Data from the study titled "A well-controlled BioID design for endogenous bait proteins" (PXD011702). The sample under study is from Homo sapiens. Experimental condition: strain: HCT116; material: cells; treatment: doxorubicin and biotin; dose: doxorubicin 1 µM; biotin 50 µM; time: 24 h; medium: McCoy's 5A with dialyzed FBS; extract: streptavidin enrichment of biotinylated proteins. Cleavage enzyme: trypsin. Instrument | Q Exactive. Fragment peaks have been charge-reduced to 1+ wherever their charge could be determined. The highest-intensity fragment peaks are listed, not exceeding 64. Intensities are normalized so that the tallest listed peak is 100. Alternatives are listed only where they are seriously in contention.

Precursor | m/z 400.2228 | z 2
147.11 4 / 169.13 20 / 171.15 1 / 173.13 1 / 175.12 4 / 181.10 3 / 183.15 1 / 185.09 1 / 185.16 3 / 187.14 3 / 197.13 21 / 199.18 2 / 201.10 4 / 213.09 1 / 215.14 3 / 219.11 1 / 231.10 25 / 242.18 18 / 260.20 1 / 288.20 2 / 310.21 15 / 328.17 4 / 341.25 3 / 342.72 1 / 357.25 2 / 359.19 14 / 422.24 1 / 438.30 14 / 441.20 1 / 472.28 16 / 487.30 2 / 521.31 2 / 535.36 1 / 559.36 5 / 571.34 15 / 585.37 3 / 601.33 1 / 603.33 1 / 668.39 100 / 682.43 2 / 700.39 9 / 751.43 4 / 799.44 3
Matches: {"MPVIKPD": "secure"}
Intensity explained: 80%; Cleavages seen: 5 of 6; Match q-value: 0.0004; Protein: Propionyl-CoA carboxylase alpha chain, mitochondrial (PCCA, P05165); Protein positions: 549-555; Species: Homo sapiens; Peptide ends: one end was not made by the enzyme; Order not shown by the fragments: P6-D7
Matched peaks:
internal PV-28	169.13
internal PV	197.13
a2	201.10
y2-18	213.09
y2	231.10
internal IK	242.18
internal PVI	310.21
b3	328.17
internal VIK	341.25
y3	359.19
internal PVIK	438.30
y4	472.28
internal PVIKP	535.36
y5	571.34
y6	668.39
prec	799.44